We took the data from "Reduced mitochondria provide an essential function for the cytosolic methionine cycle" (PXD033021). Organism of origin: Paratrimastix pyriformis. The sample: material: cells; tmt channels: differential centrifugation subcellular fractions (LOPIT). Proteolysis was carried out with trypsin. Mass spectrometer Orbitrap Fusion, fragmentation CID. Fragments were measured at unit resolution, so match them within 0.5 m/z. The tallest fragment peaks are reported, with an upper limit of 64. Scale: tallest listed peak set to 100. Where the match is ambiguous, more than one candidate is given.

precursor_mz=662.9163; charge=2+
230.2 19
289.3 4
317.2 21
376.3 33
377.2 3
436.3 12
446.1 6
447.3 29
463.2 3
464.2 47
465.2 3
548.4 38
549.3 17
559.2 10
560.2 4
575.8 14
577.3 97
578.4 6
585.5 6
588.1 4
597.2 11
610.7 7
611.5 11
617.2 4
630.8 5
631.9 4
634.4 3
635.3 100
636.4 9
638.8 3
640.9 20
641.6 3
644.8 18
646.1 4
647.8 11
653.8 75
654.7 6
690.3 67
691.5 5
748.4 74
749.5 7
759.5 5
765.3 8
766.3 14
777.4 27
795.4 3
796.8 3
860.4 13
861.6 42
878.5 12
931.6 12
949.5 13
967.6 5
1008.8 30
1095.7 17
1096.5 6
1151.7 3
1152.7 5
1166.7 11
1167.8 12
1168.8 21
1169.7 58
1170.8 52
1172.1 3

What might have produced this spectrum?
[+229.1629]-SFLLSTAK[+229.1629], secure

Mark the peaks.
m/z 289.3: a1
m/z 317.2: b1
m/z 376.3: y1
m/z 377.2: y1 M+1
m/z 436.3: a2
m/z 446.1: b2-H2O
m/z 447.3: y2
m/z 464.2: b2
m/z 465.2: b2 M+1
m/z 548.4: y3
m/z 559.2: b3-H2O
m/z 560.2: b3-H2O M+1
m/z 577.3: b3
m/z 578.4: b3 M+1
m/z 635.3: y4
m/z 636.4: y4 M+1
m/z 653.8: precursor-H2O^2
m/z 690.3: b4
m/z 691.5: b4 M+1
m/z 748.4: y5
m/z 759.5: b5-H2O
m/z 777.4: b5
m/z 860.4: b6-H2O
m/z 861.6: y6
m/z 878.5: b6
m/z 931.6: b7-H2O
m/z 949.5: b7
m/z 1008.8: y7

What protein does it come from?
3'-5' exoribonuclease (PAPYR_3936, A0ABQ8UKZ3), residues 144 to 151.